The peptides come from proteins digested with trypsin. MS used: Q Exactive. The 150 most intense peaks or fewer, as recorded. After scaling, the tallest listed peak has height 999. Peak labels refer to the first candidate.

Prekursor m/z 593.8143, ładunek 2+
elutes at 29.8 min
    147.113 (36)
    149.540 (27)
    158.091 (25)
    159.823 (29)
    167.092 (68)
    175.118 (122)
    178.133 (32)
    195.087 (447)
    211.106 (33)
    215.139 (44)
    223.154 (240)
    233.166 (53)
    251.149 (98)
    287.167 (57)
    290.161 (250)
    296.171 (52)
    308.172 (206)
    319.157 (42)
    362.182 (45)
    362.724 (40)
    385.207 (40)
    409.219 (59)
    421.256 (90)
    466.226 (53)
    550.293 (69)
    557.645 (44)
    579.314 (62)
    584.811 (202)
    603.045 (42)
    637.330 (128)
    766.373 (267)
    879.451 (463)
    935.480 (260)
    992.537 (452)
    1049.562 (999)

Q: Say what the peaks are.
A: 175.118 y1, 409.219 y3, 637.330 y5, 766.373 y6, 879.451 y7, 992.537 y8, 1049.562 y9, 195.087 b2, 308.172 b3, 421.256 b4, 550.293 b5, 158.091 y1-NH3, 290.161 b3-H2O, 167.092 a2, 584.811 prec-H2O^2

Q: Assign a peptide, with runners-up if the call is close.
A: HGLIEVESFR
Reliability: high, 99%
Also possible: none

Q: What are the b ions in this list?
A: b2, b3, b4 and b5.